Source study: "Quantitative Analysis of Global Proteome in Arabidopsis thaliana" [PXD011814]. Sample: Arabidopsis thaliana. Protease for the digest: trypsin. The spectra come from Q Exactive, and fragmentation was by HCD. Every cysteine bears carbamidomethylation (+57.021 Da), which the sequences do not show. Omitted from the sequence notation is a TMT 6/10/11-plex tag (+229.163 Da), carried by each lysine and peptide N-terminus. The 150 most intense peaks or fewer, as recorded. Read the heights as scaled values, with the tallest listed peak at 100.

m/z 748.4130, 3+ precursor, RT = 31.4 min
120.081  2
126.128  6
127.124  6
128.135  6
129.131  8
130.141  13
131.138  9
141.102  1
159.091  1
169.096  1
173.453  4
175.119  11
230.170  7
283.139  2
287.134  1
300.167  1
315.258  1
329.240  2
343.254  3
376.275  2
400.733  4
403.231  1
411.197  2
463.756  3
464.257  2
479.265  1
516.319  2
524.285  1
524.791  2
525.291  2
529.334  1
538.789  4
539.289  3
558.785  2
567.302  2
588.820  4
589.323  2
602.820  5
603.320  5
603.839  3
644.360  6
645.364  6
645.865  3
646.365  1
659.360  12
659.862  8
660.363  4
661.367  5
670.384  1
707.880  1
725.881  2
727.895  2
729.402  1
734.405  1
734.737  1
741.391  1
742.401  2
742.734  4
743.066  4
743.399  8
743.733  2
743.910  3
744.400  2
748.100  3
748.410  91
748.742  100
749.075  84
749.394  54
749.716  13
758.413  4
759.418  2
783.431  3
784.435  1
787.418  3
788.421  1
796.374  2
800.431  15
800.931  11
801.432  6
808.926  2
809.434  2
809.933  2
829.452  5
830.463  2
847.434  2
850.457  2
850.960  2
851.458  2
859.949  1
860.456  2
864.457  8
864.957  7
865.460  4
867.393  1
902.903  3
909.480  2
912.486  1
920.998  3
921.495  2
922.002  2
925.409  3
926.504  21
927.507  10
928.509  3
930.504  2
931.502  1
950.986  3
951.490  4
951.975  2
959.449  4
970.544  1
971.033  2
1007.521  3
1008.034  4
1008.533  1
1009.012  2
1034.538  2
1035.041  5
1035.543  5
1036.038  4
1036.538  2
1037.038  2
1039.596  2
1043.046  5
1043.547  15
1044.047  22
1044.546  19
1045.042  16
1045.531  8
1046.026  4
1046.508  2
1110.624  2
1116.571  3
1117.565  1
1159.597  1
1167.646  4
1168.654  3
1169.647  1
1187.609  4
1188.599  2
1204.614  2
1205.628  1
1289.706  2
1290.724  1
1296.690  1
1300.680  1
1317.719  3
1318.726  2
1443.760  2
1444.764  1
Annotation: 120.081 = immonium F; 126.128 = reporter; 127.124 = reporter; 128.135 = reporter; 129.131 = reporter; 130.141 = reporter; 131.138 = reporter; 141.102 = internal PA-CO; 159.091 = immonium W; 169.096 = internal PA; 175.119 = y1; 230.170 = whole tag; 283.139 = internal PAN; 287.134 = y2-NH3; 315.258 = a1; 343.254 = b1; 400.733 = b4++; 403.231 = y3; 411.197 = internal PANQ; 463.756 = y8++; 464.257 = y8++ 13C; 516.319 = y4; 524.285 = internal PANQL; 529.334 = b2; 538.789 = b6++; 539.289 = b6++ 13C; 558.785 = b7-NH3++; 567.302 = b7++; 602.820 = b8++; 603.320 = b8++ 13C; 644.360 = b3; 659.360 = b9++; 659.862 = b9++ 13C; 660.363 = b9++ 13C2; 707.880 = b10++; 734.405 = b11-H2O++; 741.391 = y6-NH3; 742.401 = parent-H2O+++; 742.734 = parent-NH3+++; 743.066 = parent-NH3+++ 13C; 743.399 = b11++; 748.410 = parent+++; 748.742 = parent+++ 13C; 749.075 = parent+++ 13C2; 758.413 = y6; 759.418 = y6 13C; 783.431 = b4-NH3; 784.435 = b4-NH3 13C; 800.431 = b12++; 800.931 = b12++ 13C; 801.432 = b12++ 13C2; 829.452 = y7; 830.463 = y7 13C; 864.457 = b13++; 864.957 = b13++ 13C; 865.460 = b13++ 13C2; 909.480 = y8-NH3; 912.486 = b14-NH3++; 920.998 = b14++; 921.495 = b14++ 13C; 922.002 = b14++ 13C2; 926.504 = y8; 927.507 = y8 13C; 928.509 = y8 13C2; 930.504 = b5-NH3; 931.502 = b5-NH3 13C; 950.986 = y16++; 951.490 = y16++ 13C; 1039.596 = y9; 1110.624 = y10; 1116.571 = b7-NH3; 1117.565 = b7-NH3 13C; 1167.646 = y11; 1168.654 = y11 13C; 1169.647 = y11 13C2; 1187.609 = b8-NH3; 1296.690 = y12; 1300.680 = b9-NH3; 1317.719 = b9; 1318.726 = b9 13C; 1443.760 = y13; 1444.764 = y13 13C
Proposed sequence: LWDRFEGALPANQLVER - 90%
Chemical formula: C99[13C]4H160N27[15N]O28
Mass error: +4.9 ppm
Explained intensity: 67%
Bonds covered: 15 of 16
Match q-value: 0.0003
Measured neutral mass: 2242.217 Da
Order not fixed by the main ion series: V15-E16